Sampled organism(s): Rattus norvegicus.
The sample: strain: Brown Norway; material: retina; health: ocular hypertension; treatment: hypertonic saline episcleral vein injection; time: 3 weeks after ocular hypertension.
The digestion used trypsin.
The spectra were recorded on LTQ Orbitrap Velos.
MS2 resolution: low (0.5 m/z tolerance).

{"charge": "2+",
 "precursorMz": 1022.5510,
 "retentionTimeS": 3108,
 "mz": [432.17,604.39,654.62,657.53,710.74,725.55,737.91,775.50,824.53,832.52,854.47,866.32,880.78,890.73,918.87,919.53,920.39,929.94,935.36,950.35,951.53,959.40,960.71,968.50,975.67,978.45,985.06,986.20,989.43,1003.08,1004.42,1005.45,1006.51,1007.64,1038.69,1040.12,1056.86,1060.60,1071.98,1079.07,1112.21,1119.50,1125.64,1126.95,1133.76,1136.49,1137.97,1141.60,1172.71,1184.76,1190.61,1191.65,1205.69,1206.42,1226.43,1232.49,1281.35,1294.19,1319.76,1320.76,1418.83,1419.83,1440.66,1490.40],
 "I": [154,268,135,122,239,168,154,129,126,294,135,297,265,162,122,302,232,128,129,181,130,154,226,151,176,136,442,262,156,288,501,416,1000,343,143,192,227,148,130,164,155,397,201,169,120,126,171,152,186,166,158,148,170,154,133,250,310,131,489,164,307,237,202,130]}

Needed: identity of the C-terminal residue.
Arginine, R.

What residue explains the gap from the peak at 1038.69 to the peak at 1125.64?
The two peaks differ by 86.95; this matches serine (S), residue mass 87.03.

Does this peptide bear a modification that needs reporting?
The answer is no.

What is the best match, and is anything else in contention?
AIEKLAVEALSSLDGDLSGR
Match confidence: 99%

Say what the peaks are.
604.39 is y(6), 725.55 is b(7), 832.52 is y(8), 866.32 is y(17)++, 919.53 is y(9), 1006.51 is y(10), 1007.64 is y(10) M+1, 1038.69 is b(10), 1119.50 is y(11), 1125.64 is b(11), 1172.71 is y(12)-H2O, 1184.76 is a(12), 1190.61 is y(12), 1191.65 is y(12) M+1, 1319.76 is y(13), 1320.76 is y(13) M+1, 1418.83 is y(14), 1419.83 is y(14) M+1

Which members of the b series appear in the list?
b7, b10 and b11.

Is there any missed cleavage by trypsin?
Missed after K4; count 1.

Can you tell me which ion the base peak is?
m/z 1006.51 is assigned as y(10), that is, the last 10 residues (SSLDGDLSGR), charge 1+.